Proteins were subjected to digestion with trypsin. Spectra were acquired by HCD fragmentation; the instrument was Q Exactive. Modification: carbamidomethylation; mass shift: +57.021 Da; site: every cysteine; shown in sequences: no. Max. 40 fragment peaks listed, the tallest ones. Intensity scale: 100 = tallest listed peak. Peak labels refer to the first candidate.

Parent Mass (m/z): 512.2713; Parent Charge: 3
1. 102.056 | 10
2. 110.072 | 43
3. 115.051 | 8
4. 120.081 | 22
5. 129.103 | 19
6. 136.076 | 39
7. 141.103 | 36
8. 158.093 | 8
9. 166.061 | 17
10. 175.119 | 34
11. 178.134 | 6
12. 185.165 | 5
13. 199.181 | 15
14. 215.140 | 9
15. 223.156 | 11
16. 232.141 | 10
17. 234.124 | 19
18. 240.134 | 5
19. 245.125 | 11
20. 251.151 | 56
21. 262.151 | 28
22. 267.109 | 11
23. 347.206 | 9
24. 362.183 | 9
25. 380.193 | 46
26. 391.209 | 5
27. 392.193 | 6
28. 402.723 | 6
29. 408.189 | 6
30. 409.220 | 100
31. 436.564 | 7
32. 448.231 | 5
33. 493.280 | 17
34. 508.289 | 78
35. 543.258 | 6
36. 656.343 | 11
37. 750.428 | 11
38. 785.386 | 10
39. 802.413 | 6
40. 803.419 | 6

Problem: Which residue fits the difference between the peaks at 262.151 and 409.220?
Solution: gap=147.069; residue=phenylalanine (F); residue mass=147.068

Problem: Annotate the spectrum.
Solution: 409.220 -> y3, 508.289 -> y4, 251.151 -> b2, 380.193 -> b3, 110.072 -> imm. H, 136.076 -> imm. Y, 175.119 -> y1, 262.151 -> y2, 120.081 -> imm. F, 493.280 -> b4, 267.109 -> int(HE), 223.156 -> a2, 750.428 -> y5, 656.343 -> b5, 245.125 -> y2-NH3, 102.056 -> imm. E, 785.386 -> b6, 362.183 -> b3-H2O, 158.093 -> y1-NH3, 392.193 -> y3-NH3, 543.258 -> int(HELY), 391.209 -> y3-H2O

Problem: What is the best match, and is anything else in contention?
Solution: LHELYEK[+114.0429]VFSR 0.99

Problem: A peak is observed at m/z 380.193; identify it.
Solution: m/z: 380.193 | Ion: b3 | Description: the first 3 residues (LHE), charge 1+

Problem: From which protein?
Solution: Patatin-like phospholipase domain-containing protein 6 (PNPLA6, Q8IY17), residues 949 to 959.

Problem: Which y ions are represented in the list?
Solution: y1, y2, y3, y4 and y5.

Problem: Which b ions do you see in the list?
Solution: b2, b3, b4, b5 and b6.